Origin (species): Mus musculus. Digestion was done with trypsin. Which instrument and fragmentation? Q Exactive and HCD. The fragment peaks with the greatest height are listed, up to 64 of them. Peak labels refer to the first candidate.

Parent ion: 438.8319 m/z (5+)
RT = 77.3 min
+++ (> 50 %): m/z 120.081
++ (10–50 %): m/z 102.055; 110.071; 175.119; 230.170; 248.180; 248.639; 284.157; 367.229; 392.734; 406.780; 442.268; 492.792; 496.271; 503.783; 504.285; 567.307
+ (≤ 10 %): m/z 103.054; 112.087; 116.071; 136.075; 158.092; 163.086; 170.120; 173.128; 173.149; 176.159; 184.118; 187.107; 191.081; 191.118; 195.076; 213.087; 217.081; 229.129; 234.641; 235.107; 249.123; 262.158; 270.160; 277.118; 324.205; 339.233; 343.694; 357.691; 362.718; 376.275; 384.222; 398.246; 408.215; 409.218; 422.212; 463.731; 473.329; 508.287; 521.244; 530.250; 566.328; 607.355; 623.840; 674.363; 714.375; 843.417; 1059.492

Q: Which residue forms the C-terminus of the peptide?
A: Arginine, i.e. R.

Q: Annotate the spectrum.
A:
- 175.12: y1
- 324.21: y3++
- 392.73: y4++
- 262.16: y4+++
- 442.27: y5++
- 492.79: y6++
- 566.33: y7++
- 623.84: y8++
- 674.36: y9++
- 367.23: b1
- 184.12: b1++
- 496.27: b2
- 248.64: b2++
- 567.31: b3
- 284.16: b3++
- 714.38: b4
- 357.69: b4++
- 843.42: b5
- 422.21: b5++
- 1059.49: b7
- 530.25: b7++
- 158.09: y1-NH3
- 384.22: y4-NH3++
- 463.73: b6-H2O++
- 521.24: b7-H2O++
- 339.23: a1
- 217.08: internal-TD
- 249.12: internal-FT
- 277.12: internal-FE
- 102.06: Imm-E
- 110.07: Imm-H
- 112.09: Imm-R-NH3
- 120.08: Imm-F
- 230.17: intact tag

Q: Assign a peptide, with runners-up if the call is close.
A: (+229.16)-HEAFETDFTVHK(+229.16)DR, probability 99%

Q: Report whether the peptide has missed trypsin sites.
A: The missed-cleavage count is 1, with no cut after K12.